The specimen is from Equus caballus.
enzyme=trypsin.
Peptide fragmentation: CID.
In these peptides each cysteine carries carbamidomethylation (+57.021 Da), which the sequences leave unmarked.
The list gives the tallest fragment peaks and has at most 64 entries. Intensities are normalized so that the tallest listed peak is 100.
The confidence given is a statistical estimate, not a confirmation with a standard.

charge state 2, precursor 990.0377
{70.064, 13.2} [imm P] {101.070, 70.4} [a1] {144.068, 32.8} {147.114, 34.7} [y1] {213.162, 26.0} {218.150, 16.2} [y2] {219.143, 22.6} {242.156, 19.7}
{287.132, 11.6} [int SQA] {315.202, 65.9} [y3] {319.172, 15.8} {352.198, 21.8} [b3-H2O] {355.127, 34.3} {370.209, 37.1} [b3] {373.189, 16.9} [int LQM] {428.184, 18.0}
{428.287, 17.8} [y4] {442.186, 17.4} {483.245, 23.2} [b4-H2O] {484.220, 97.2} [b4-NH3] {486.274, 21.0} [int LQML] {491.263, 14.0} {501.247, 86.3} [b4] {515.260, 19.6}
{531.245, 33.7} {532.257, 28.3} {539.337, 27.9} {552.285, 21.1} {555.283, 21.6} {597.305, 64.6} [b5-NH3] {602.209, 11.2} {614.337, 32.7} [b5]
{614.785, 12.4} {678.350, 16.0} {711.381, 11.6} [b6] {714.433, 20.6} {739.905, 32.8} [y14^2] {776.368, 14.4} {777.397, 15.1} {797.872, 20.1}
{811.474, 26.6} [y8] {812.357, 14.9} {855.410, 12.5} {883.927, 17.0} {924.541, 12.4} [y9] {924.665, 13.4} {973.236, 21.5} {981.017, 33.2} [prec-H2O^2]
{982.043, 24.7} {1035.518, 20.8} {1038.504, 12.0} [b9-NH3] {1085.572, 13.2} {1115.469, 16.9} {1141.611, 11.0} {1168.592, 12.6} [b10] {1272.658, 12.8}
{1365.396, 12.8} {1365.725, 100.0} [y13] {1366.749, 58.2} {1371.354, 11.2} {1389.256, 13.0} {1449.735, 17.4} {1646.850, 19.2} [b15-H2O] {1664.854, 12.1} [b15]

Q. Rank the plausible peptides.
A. QLQMLPTQDLPSQALPAK (0.99)

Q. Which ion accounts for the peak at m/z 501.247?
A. That's b4 at m/z 501.247, in other words the first 4 residues (QLQM), charge 1+.

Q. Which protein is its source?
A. Membrane spanning 4-domains A14 (MS4A14, F6Q3M1), residues 348 to 365.

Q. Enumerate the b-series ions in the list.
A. b3, b4, b5, b6, b10 and b15.

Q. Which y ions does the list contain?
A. y1, y2, y3, y4, y8, y9, y13 and y14.